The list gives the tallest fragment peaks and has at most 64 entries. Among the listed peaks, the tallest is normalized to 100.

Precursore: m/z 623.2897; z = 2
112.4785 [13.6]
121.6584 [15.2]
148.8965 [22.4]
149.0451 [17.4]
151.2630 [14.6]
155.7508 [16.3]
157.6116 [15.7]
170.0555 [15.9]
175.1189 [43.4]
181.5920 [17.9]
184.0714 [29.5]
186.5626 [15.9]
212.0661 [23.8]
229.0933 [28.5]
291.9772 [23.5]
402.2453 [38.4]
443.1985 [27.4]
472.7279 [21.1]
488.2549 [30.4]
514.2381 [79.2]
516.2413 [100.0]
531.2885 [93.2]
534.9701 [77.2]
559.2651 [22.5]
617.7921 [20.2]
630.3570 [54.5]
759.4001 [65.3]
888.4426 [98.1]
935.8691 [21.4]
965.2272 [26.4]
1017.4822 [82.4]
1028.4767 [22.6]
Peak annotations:
175.12 y1
212.07 b2-NH3
229.09 b2
402.25 y3
531.29 y4
630.36 y5
759.40 y6
888.44 y7
1017.48 y8
Shortlist: {"NNEEEVENLR": "99%"}
Formula: C49H80N16O22
Calculated mass: 1244.5633 Da
Source protein: Putative phosphate transport regulator (NVIE_0472, A0A060HGD1)
Residues whose order the peaks leave open: N8-L9

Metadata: The sample: organism: Acanthamoeba castellanii; extract: acid-extracted histones. Protease used: trypsin. Measured on Orbitrap Fusion Lumos (HCD).